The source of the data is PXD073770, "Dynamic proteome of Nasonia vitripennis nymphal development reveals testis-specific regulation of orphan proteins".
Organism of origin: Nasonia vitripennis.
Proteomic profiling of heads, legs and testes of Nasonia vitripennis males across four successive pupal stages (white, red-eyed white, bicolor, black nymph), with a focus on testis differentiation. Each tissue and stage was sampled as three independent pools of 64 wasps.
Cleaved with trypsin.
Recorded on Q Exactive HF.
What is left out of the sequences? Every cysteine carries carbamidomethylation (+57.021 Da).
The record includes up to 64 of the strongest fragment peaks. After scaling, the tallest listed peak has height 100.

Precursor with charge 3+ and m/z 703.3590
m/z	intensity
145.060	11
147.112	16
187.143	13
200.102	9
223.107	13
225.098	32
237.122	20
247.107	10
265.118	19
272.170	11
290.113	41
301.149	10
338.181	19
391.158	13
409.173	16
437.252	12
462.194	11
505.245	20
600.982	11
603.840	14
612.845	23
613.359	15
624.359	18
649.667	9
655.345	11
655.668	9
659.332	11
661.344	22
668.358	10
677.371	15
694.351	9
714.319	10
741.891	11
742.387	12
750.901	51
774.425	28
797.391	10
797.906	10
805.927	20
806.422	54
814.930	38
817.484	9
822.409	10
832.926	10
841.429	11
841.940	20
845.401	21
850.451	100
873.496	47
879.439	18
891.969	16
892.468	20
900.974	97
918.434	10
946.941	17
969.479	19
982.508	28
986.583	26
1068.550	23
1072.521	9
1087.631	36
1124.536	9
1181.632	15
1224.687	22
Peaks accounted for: y14(2+) = 850.451, y15(2+) = 900.974, y13-NH3(2+) = 806.422, y12(2+) = 750.901, y7 = 873.496, b3-H2O = 290.113, y13(2+) = 814.930, y9 = 1087.631, y16(2+) = 982.508, y6 = 774.425, y8 = 986.583, y10(2+) = 612.845, y10 = 1224.687, y5 = 661.344, y4 = 505.245, y13-H2O(2+) = 805.927, internal YT-CO = 237.122, b16-H2O(2+) = 892.468, b15-H2O(2+) = 841.940, internal YT = 265.118, b4 = 409.173, y15-H2O(2+) = 891.969, y1 = 147.112, y11(2+) = 677.371, y10-H2O(2+) = 603.840, b4-H2O = 391.158, y7(2+) = 437.252, y12-NH3(2+) = 742.387, y15(3+) = 600.982, b2 = 145.060, b5-H2O = 462.194, y12-H2O(2+) = 741.891, y11-H2O(2+) = 668.358, internal YT-H2O = 247.107, internal TAQ = 301.149, internal AQ = 200.102
Potential peptides:
* GSYTAQFEHTIVLRPTCK, 0.99
PTMs: only the fixed ones; Cleavages seen: 14 of 17; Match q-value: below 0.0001; Protein: Methionine aminopeptidase 2 (100117535, A0A7M7G2S0); Position in protein: 447-464; Taxon: Nasonia vitripennis; Measured neutral mass: 2107.055 Da